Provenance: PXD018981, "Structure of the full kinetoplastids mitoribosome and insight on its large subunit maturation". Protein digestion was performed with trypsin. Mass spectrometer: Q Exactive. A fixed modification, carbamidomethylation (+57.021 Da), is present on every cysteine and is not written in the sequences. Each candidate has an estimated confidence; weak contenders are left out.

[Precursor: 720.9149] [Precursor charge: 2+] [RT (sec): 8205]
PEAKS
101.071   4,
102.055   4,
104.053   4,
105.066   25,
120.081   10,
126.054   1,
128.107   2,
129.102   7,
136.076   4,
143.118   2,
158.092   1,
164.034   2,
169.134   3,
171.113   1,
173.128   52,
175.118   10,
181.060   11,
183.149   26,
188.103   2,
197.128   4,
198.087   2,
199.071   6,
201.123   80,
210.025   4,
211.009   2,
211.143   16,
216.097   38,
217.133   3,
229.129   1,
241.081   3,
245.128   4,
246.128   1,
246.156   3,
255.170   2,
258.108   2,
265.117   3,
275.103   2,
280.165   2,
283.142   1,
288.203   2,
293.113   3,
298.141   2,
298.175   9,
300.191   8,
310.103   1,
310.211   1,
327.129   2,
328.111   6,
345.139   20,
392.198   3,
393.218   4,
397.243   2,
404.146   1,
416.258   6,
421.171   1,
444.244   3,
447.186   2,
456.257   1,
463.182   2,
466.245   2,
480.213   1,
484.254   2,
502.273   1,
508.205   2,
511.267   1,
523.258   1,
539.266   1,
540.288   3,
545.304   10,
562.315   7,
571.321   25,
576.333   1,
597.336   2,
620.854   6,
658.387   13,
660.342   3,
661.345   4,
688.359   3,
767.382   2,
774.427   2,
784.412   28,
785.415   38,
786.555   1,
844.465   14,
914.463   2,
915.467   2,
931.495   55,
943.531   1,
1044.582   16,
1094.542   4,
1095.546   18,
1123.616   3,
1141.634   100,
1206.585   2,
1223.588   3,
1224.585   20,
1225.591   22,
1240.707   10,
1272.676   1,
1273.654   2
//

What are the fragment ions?
101.071 = immonium Q, 102.055 = immonium E, 158.092 = y_1-NH3, 169.134 = int VP-CO, 173.128 = a_2, 175.118 = y_1, 183.149 = int PL-CO, 197.128 = int VP, 201.123 = b_2, 211.143 = int PL, 258.108 = int EQ, 280.165 = int PLS-H2O, 288.203 = y_2, 298.175 = int PLS, 300.191 = b_3, 310.211 = int VPL, 397.243 = b_4, 416.258 = y_3, 484.254 = int PLSW, 545.304 = y_4, 562.315 = y_9-H2O^2, 571.321 = y_9^2, 597.336 = int PLSWL, 620.854 = y_10^2, 658.387 = y_5, 844.465 = y_6, 914.463 = y_7-NH3, 931.495 = y_7, 1044.582 = y_8, 1123.616 = y_9-H2O, 1141.634 = y_9, 1240.707 = y_10

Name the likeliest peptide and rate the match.
1) TVVPLSWLEQLR (high)

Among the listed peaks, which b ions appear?
b2, b3 and b4.

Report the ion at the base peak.
m/z 1141.634 is due to y_9, that is, the last 9 residues (PLSWLEQLR), charge 1+.

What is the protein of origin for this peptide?
Trans-sialidase (C3747_268g35, A0A2V2VFM9, Trypanosoma cruzi), residues 46 to 57 (shared; other genes: 2).

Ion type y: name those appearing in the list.
y1, y2, y3, y4, y5, y6, y7, y8, y9 and y10.